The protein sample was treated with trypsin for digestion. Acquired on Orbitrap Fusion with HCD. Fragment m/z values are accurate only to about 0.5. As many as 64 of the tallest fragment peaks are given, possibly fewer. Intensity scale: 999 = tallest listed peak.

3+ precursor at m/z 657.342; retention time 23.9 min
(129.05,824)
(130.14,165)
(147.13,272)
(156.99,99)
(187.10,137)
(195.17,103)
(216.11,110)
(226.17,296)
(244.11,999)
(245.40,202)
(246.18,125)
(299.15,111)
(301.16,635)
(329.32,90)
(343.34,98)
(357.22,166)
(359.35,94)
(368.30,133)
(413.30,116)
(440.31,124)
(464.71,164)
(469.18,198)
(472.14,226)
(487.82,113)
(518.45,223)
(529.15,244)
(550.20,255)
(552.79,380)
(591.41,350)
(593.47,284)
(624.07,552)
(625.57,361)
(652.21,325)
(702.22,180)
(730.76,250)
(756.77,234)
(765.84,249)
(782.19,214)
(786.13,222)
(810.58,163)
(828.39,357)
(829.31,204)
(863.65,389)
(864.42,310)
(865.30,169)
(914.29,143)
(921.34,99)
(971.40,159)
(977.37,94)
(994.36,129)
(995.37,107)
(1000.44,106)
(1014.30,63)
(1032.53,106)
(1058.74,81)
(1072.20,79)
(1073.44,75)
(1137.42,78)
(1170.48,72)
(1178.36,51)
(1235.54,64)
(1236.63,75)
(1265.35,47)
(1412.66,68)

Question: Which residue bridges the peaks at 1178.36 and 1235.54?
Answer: The separation is 57.18, consistent with glycine (G) at residue mass 57.02.

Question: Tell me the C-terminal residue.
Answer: Lysine, K.

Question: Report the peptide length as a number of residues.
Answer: Length: 20 residues.

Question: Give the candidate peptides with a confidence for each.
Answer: ADQPSHASSLIAGHSAPVPK, probability 0.99

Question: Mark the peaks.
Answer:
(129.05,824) y(1)-H2O
(130.14,165) ?
(147.13,272) y(1)
(156.99,99) ?
(187.10,137) b(2)
(195.17,103) ?
(216.11,110) ?
(226.17,296) y(2)-H2O
(244.11,999) y(2)
(245.40,202) ?
(246.18,125) ?
(299.15,111) ?
(301.16,635) ?
(329.32,90) ?
(343.34,98) y(3)
(357.22,166) ?
(359.35,94) ?
(368.30,133) y(7)^2+
(413.30,116) ?
(440.31,124) y(4)
(464.71,164) ?
(469.18,198) ?
(472.14,226) ?
(487.82,113) ?
(518.45,223) ?
(529.15,244) ?
(550.20,255) ?
(552.79,380) y(17)^3+
(591.41,350) ?
(593.47,284) ?
(624.07,552) ?
(625.57,361) ?
(652.21,325) ?
(702.22,180) ?
(730.76,250) b(15)^2+
(756.77,234) ?
(765.84,249) b(16)^2+
(782.19,214) ?
(786.13,222) ?
(810.58,163) ?
(828.39,357) y(17)^2+
(829.31,204) ?
(863.65,389) y(9)
(864.42,310) ?
(865.30,169) ?
(914.29,143) ?
(921.34,99) ?
(971.40,159) ?
(977.37,94) ?
(994.36,129) b(10)
(995.37,107) ?
(1000.44,106) ?
(1014.30,63) ?
(1032.53,106) ?
(1058.74,81) ?
(1072.20,79) ?
(1073.44,75) ?
(1137.42,78) ?
(1170.48,72) ?
(1178.36,51) b(12)
(1235.54,64) b(13)
(1236.63,75) ?
(1265.35,47) ?
(1412.66,68) ?

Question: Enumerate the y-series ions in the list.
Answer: y1, y2, y3, y4, y7, y9 and y17.

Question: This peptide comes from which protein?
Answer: Ubinuclein-2 (ubn2.L, A0A974D4G4), residues 790 to 809.